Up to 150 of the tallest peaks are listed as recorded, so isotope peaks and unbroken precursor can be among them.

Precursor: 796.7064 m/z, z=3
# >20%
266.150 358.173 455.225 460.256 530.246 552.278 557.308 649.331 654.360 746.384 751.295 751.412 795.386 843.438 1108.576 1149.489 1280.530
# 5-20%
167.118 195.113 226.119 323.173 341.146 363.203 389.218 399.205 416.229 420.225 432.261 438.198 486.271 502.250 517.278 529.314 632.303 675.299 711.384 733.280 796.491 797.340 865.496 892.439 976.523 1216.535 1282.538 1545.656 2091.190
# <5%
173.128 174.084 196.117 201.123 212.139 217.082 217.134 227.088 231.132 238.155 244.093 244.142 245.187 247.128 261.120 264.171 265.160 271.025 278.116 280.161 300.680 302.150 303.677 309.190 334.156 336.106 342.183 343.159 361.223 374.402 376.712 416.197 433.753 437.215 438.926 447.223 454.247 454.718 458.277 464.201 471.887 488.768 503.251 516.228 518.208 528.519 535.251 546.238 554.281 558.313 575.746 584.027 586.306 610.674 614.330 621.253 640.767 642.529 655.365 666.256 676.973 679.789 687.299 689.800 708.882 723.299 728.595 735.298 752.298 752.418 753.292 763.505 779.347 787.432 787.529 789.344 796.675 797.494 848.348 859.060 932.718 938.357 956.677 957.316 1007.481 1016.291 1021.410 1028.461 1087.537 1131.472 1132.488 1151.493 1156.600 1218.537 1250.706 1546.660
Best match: MGM[+15.9949]GVAGMPPFGMPPAPPPPPPQN
ID confidence: fair
Could also be: M[+15.9949]GMGVAGMPPFGMPPAPPPPPPQN (speculative); MGMGVAGM[+15.9949]PPFGMPPAPPPPPPQN (speculative)
Same sequence; the site is what is uncertain.
Protein match: Splicing factor 1 (SF1, Q15637)
Position in protein: 616-639
Taxon: Homo sapiens
Measured neutral mass: 2387.097 Da
Annotated peaks (first sequence): 167.118 [internal PP-CO] | 195.113 [internal PP] | 196.117 [internal PP M+1] | 226.119 [internal PQ] | 244.093 [y2-NH3] | 261.120 [y2] | 266.150 [internal PPA] | 302.150 [internal PFG] | 323.173 [internal PPQ] | 336.106 [b3] | 341.146 [y3-NH3] | 342.183 [internal PPF] | 358.173 [y3] | 363.203 [internal PPAP] | 389.218 [internal PPPP] | 399.205 [internal PPFG] | 420.225 [internal PPPQ] | 437.215 [y4-H2O] | 438.198 [y4-NH3] | 455.225 [y4] | 460.256 [internal PPAPP] | 486.271 [internal PPPPP] | 517.278 [internal PPPPQ] | 530.246 [internal PPFGM] | 535.251 [y5-NH3] | 552.278 [y5] | 557.308 [internal PPAPPP] | 558.313 [internal PPAPPP M+1] | 614.330 [internal PPPPPQ] | 632.303 [y6-NH3] | 649.331 [y6] | 687.299 [b8-CH4SO] | 723.299 [a8] | 733.280 [b8-H2O] | 746.384 [y7] | 751.295 [b8] | 752.298 [b8 M+1] | 843.438 [y8] | 848.348 [b9] | 1108.576 [y11] | 1131.472 [b12-H2O] | 1149.489 [b12] | 1216.535 [b13-CH4SO] | 1280.530 [b13]

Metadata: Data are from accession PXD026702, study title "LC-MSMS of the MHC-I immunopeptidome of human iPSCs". Species: Homo sapiens. Conditions of this sample: strain: hiPSC22; material: cells; treatment: interferon gamma; dose: 40 ng/mL; time: 72 hours; extract: MHC class I immunoprecipitation (W6/32). No protease was used to prepare these peptides. The mass spectrometer used for acquisition was Q Exactive HF.